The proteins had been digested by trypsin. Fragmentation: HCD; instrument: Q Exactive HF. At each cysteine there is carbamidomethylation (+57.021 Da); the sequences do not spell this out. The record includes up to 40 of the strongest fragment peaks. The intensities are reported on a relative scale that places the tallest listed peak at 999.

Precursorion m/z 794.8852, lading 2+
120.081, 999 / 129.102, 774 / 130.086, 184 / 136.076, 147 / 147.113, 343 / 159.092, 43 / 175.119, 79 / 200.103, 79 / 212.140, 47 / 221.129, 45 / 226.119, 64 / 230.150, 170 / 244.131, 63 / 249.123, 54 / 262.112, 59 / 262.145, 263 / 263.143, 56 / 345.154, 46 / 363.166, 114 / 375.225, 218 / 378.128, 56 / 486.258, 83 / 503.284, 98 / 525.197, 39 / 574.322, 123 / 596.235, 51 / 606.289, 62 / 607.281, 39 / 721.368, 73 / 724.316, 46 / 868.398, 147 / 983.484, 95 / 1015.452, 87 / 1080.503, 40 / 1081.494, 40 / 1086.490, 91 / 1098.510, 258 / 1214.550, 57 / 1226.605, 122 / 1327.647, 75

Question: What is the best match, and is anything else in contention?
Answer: GGFTKDDFFAQLDK
ID confidence: 0.99

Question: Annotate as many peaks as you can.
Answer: 120.081 immonium F, 129.102 y1-H2O, 130.086 y1-NH3, 147.113 y1, 200.103 internal-AQ, 212.140 internal-TK-H2O, 221.129 internal-FT-CO, 230.150 internal-TK, 244.131 y2-H2O, 249.123 internal-FT, 345.154 b4-H2O, 363.166 b4, 375.225 y3, 378.128 internal-DDF, 486.258 y4-NH3, 503.284 y4, 525.197 internal-DDFF, 574.322 y5, 606.289 b6, 983.484 y8, 1015.452 b9, 1080.503 y9-H2O, 1081.494 y9-NH3, 1086.490 b10, 1098.510 y9, 1214.550 b11, 1226.605 y10

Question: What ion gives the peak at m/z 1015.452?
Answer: The peak at m/z 1015.452 comes from b9, that is, the first 9 residues (GGFTKDDFF), charge 1+.

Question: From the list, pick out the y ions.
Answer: y1, y3, y4, y5, y8, y9 and y10.

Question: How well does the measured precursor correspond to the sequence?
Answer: From the calculated m/z, 794.8857, an error of -0.7 ppm follows.

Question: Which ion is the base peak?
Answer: m/z 120.081 is identified as immonium F, representing the immonium ion of phenylalanine.